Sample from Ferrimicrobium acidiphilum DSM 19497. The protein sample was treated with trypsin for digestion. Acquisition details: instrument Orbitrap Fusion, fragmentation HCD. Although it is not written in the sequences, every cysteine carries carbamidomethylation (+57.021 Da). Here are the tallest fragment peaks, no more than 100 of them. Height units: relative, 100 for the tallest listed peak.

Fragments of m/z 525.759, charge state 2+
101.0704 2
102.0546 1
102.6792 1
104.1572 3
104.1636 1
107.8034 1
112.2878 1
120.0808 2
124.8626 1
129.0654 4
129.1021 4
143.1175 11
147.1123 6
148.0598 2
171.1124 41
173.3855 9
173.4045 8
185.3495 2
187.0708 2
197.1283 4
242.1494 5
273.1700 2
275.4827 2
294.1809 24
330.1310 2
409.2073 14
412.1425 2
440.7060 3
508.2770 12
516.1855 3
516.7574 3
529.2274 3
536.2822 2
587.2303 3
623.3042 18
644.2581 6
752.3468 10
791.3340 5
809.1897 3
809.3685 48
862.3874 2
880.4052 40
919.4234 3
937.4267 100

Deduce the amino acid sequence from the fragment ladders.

The precursor's neutral mass is 1049.503 Da, given m/z 525.759 and charge 2+.

From a start of water plus a proton (19.018), the y ions read from the C-terminal end:
y1 147.1123: +128.0945 = K
y2 294.1809: +147.0686 = F
y3 409.2073: +115.0264 = D
y4 508.2770: +99.0697 = V
y5 623.3042: +115.0272 = D
y6 752.3468: +129.0426 = E
y7 809.3685: +57.0217 = G
y8 880.4052: +71.0367 = A
y9 937.4267: +57.0215 = G
How far from the last y ion to MH+? 113.08 = L/I

b series read N-terminus first; origin at a proton (1.007):
b2 171.1124: +170.1051 = a mass that would fit A + V, or G + L/I
b3 242.1494: +71.0370 = A

Answer: the peptide is LGAGEDVDFK, with calculated mass 1049.503 Da. These steps cannot tell L from I.

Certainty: 0.99
Fragment assignments:
101.0704 → int. GA-CO
102.0546 → immonium E
120.0808 → immonium F
129.0654 → int. GA
129.1021 → y1-H2O
143.1175 → a2
147.1123 → y1
171.1124 → b2
187.0708 → int. GE
242.1494 → b3
294.1809 → y2
330.1310 → int. DVD
409.2073 → y3
440.7060 → y8++
508.2770 → y4
516.7574 → p-H2O++
623.3042 → y5
752.3468 → y6
809.3685 → y7
862.3874 → y8-H2O
880.4052 → y8
919.4234 → y9-H2O
937.4267 → y9